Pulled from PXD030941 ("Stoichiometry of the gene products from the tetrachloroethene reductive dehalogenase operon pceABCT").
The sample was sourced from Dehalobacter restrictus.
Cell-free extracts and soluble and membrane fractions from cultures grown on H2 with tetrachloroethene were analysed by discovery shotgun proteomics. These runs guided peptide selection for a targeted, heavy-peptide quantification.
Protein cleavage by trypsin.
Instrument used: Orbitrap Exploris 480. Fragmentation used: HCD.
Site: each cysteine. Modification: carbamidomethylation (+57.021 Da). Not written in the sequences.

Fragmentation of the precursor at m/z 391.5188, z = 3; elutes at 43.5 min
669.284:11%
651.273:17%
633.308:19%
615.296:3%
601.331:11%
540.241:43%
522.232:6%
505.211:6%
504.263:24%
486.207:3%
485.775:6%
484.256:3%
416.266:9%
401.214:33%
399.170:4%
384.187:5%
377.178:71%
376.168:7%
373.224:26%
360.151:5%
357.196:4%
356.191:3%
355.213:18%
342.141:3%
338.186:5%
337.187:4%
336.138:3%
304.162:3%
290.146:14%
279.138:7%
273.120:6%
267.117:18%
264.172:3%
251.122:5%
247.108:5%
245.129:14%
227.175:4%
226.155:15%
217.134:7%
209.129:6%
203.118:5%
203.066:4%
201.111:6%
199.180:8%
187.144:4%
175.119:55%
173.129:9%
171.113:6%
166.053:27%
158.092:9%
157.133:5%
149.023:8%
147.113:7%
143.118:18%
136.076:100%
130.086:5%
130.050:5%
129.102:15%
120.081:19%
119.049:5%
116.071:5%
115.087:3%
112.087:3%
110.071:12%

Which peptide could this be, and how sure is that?
KPFMEYSDR
Assignment confidence: 0.99

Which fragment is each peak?
112.087 immonium R-NH3
120.081 immonium F
136.076 immonium Y
158.092 y1-NH3+
175.119 y1+
203.066 internal SD
209.129 b2-NH3+
217.134 internal PF-CO
226.155 b2+
245.129 internal PF
273.120 y2-NH3+
290.146 y2+
355.213 b3-H2O+
360.151 y3-NH3+
373.224 b3+
376.168 internal PFM
377.178 y3+
504.263 b4+
505.211 internal PFME
522.232 y4-H2O+
540.241 y4+
615.296 b5-H2O+
633.308 b5+
651.273 y5-H2O+
669.284 y5+

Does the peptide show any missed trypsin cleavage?
No site was missed.